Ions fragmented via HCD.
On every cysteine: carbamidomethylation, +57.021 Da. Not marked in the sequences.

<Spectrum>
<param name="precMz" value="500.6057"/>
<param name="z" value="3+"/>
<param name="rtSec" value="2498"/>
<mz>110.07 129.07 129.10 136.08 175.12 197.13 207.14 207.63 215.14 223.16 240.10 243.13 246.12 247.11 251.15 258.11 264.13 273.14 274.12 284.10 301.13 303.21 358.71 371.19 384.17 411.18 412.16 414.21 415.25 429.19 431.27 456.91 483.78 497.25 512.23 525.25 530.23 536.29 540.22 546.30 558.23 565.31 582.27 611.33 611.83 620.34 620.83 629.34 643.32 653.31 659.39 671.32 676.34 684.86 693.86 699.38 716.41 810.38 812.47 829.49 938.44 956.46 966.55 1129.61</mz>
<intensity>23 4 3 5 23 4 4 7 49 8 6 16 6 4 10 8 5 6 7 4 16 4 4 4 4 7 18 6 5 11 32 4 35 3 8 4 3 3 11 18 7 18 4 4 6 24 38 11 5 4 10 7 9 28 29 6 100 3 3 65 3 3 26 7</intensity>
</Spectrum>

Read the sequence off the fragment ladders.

The precursor appears at m/z 500.6057 with charge 3+; its neutral mass is 1498.795 Da.

y series read C-terminus first; origin at water plus a proton (19.018):
y1 175.12: +156.10 = R
y2 303.21: +128.09 = K
y3 431.27: +128.06 = Q
y4 546.30: +115.03 = D
y5 659.39: +113.09 = L/I
y6 716.41: +57.02 = G
y7 829.49: +113.08 = L/I
y8 966.55: +137.06 = H
y9 1129.61: +163.06 = Y
Taking the last y ion from MH+ leaves 370.19 = residues left unassigned

From the N-terminus, the b series, with one proton (1.007) as its origin:
b2 243.13: +242.12 = perhaps E + L/I, or K + N (order unknown)
b3 371.19: +128.06 = Q
b5 671.32: +300.13 = perhaps H + Y, or N + W (order unknown)

These singly charged ions give only part of the sequence: (242.12 Da)QYHLGLDQKR. L = Leu or Ile.

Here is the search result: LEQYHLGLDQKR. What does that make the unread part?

Gap 242.12 -> LE (242.127)
Peptide mass: 1498.789 Da (calculated).

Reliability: very strong
Assigned peaks: 716.41 (y6) | 829.49 (y7) | 215.14 (a2) | 620.83 (y10-NH3^2) | 483.78 (y8^2) | 431.27 (y3) | 693.86 (y11^2) | 684.86 (y11-H2O^2) | 966.55 (y8) | 620.34 (y10-H2O^2) | 110.07 (Imm-H) | 175.12 (y1) | 546.30 (y4) | 565.31 (y9^2) | 243.13 (b2) | 301.13 (internal YH) | 429.19 (internal QYH) | 629.34 (y10^2) | 251.15 (internal HL) | 659.39 (y5) | 223.16 (internal HL-CO) | 258.11 (internal EQ) | 671.32 (b5) | 558.23 (internal EQYH) | 1129.61 (y9) | 207.63 (y3-NH3^2) | 240.10 (internal EQ-H2O) | 273.14 (internal YH-CO) | 699.38 (y6-NH3) | 643.32 (a5) | 415.25 (y7^2) | 136.08 (Imm-Y) | 303.21 (y2) | 653.31 (b5-H2O) | 371.19 (b3) | 358.71 (y6^2) | 812.47 (y7-NH3)